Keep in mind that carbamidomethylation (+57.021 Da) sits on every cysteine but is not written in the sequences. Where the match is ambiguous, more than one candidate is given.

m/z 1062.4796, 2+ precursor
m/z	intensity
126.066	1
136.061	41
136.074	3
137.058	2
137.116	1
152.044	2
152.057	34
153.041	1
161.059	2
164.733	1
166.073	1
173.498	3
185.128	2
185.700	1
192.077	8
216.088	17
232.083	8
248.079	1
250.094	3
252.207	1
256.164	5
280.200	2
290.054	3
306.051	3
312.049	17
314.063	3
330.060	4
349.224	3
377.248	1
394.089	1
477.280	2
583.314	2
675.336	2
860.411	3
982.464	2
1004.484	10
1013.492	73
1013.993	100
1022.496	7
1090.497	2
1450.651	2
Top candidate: R(+10)IS(ph)QVSSGETEYNPTEAR(+10), probability 0.90
Modified residues: a heavy SILAC label on R1, phosphorylation on S3 and a heavy SILAC label on R18
Molecular formula: C71[13C]12H135N18[15N]8O36P
Precursor mass error: +0.5 ppm
Intensity explained: 53%
Bonds covered: 7 of 17
Protein: Neurobeachin-like protein 2 (NBEAL2, Q6ZNJ1)
Protein positions: 2737-2754
Organism: Homo sapiens
Observed mass: 2122.945 Da
Explained peaks:
126.066	1	unknown
136.061	41	unknown
136.074	3	Imm-Y
137.058	2	unknown
137.116	1	unknown
152.044	2	unknown
152.057	34	unknown
153.041	1	unknown
161.059	2	unknown
164.733	1	unknown
166.073	1	unknown
173.498	3	unknown
185.128	2	y1
185.700	1	unknown
192.077	8	unknown
216.088	17	unknown
232.083	8	unknown
248.079	1	unknown
250.094	3	unknown
252.207	1	a2
256.164	5	y2
280.200	2	b2
290.054	3	unknown
306.051	3	unknown
312.049	17	unknown
314.063	3	unknown
330.060	4	unknown
349.224	3	b3-H3PO4
377.248	1	unknown
394.089	1	unknown
477.280	2	b4-H3PO4
583.314	2	y5
675.336	2	unknown
860.411	3	y7
982.464	2	unknown
1004.484	10	unknown
1013.492	73	parent-H3PO4^2+
1013.993	100	parent-H3PO4^2+ iso1
1022.496	7	unknown
1090.497	2	y9
1450.651	2	y13

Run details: Organism: Homo sapiens. Instrument = Orbitrap Fusion.